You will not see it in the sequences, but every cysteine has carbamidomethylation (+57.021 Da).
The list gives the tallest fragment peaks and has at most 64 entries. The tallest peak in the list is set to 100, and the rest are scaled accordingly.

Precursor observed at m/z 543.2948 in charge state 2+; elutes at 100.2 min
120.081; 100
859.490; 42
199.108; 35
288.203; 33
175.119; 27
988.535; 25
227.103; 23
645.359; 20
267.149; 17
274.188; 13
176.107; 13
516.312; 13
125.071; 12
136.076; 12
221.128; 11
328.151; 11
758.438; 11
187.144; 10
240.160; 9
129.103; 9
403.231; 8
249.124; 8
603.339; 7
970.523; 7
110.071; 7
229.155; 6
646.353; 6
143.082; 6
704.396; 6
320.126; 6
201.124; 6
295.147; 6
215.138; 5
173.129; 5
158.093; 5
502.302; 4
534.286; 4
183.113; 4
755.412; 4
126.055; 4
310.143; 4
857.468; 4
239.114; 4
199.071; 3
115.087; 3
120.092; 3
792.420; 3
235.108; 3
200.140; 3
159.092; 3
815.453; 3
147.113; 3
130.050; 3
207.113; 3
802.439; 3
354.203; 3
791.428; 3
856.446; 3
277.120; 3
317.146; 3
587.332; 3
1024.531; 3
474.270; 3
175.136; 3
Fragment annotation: 175.119 y1 +R | 274.188 y2 +V | 403.231 y3 +E | 516.312 y4 +L | 645.359 y5 +E | 758.438 y6 +I | 859.490 y7 +T | 988.535 y8 +E | 227.103 b2 +PE | 328.151 b3 +T | 158.093 y1-NH3 | 970.523 y8-H2O | 310.143 b3-H2O | 199.108 a2 | 534.286 precursor-H2O 2+
Peptide: PETIELEVR
Probability: 99%
PTMs: none
Chemical formula: C47H80N12O17
Precursor error: -1.3 ppm
Bonds covered: 8 of 8
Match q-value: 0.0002
Neutral mass: 1084.575 Da

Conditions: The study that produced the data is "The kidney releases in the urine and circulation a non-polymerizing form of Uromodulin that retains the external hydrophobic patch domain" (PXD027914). Sampled organism(s): Homo sapiens. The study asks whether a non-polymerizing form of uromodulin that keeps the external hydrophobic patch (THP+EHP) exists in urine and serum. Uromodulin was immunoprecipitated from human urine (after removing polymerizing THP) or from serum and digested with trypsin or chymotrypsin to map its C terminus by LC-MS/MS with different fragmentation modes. Sample conditions: material: urine; method: Orbitrap Exploris 480, FAIMS 3 compensation voltages, 180 min gradient. The proteins were cleaved with trypsin. Fragmentation method: HCD.